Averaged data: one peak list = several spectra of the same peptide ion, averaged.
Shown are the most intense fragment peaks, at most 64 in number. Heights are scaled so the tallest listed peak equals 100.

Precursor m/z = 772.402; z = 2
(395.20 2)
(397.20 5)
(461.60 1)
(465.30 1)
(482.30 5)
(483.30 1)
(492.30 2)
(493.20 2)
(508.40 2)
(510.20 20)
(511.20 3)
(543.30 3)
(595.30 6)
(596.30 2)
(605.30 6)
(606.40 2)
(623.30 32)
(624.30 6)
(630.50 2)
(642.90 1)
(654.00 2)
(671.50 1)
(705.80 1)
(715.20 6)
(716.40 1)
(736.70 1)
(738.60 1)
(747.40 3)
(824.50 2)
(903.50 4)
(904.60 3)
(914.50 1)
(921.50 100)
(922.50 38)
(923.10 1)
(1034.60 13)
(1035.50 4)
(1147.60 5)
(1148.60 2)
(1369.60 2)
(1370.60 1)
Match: DSGHLIPGHGGILDR
Reliability: very strong, 99%
Molecular formula: C66H106N22O21
Theoretical neutral mass: 1542.7903 Da
Protein: Phosphatidate cytidylyltransferase (cdsA, P0ABG1)
Residues: 249-263
Organism: Escherichia coli
Matched peaks: 397.20 b4 | 482.30 a5 | 492.30 b5-H2O | 510.20 b5 | 511.20 b5 iso1 | 595.30 a6 | 605.30 b6-H2O | 606.40 b6-H2O iso1 | 623.30 b6 | 624.30 b6 iso1 | 630.50 y6 | 824.50 y8 | 903.50 y9-H2O | 914.50 b9 | 921.50 y9 | 922.50 y9 iso1 | 1034.60 y10 | 1035.50 y10 iso1 | 1147.60 y11 | 1148.60 y11 iso1 | 1369.60 b14 | 1370.60 b14 iso1

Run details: Organism of origin: Escherichia coli. Ions fragmented via CID. Fragments were measured at unit resolution, so match them within 0.5 m/z.